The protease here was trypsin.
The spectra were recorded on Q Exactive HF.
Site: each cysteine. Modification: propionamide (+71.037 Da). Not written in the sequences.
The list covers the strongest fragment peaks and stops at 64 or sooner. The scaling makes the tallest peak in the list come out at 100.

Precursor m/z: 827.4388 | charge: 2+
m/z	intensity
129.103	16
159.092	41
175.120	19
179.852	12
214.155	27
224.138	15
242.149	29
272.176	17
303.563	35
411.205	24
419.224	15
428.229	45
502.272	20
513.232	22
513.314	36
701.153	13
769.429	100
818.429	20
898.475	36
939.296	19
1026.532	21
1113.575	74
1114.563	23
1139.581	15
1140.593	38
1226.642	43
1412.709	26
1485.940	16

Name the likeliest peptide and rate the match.
QLWLSQEPGIQAQR
Confidence: 99%
Other possibilities: -

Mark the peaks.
{"175.120": "y1", "502.272": "y4", "769.429": "y7", "898.475": "y8", "1026.532": "y9", "1113.575": "y10", "1226.642": "y11", "1412.709": "y12", "242.149": "b2", "428.229": "b3", "224.138": "b2-H2O", "411.205": "b3-NH3", "214.155": "a2", "818.429": "precursor-H2O 2+", "159.092": "imm W"}